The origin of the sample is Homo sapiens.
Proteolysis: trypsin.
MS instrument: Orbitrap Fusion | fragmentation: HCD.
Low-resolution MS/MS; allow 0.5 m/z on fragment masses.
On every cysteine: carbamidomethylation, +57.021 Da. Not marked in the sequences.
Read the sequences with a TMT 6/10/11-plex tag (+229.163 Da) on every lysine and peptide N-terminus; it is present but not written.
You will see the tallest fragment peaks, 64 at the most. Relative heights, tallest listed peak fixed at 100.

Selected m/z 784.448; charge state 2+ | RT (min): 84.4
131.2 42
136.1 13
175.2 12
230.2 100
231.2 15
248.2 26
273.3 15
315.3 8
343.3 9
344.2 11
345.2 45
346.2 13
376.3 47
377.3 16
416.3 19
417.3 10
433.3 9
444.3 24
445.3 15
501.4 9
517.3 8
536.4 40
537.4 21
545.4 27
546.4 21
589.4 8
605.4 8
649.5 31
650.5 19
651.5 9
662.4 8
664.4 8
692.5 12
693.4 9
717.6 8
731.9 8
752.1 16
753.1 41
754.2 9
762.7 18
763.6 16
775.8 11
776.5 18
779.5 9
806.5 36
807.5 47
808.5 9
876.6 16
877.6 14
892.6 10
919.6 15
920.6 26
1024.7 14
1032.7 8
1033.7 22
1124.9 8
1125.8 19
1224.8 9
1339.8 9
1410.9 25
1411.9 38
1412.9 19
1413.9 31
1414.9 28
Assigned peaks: 376.3 is y_1 +K; 536.4 is y_2 +C; 649.5 is y_3 +I; 762.7 is y_4 +I; 876.6 is y_5 +N; 345.2 is b_1 +D; 444.3 is b_2 +V; 545.4 is b_3 +T; 692.5 is b_4 +F; 806.5 is b_5 +N; 919.6 is b_6 +I; 1032.7 is b_7 +I; 416.3 is a_2; 517.3 is a_3; 664.4 is a_4; 775.8 is prec-H2O(2+); 377.3 is y_1 isotope
Interpretation: DVTFNIICK
Reliability: almost certain, 99%
Close rivals: none
Mods: only the fixed ones
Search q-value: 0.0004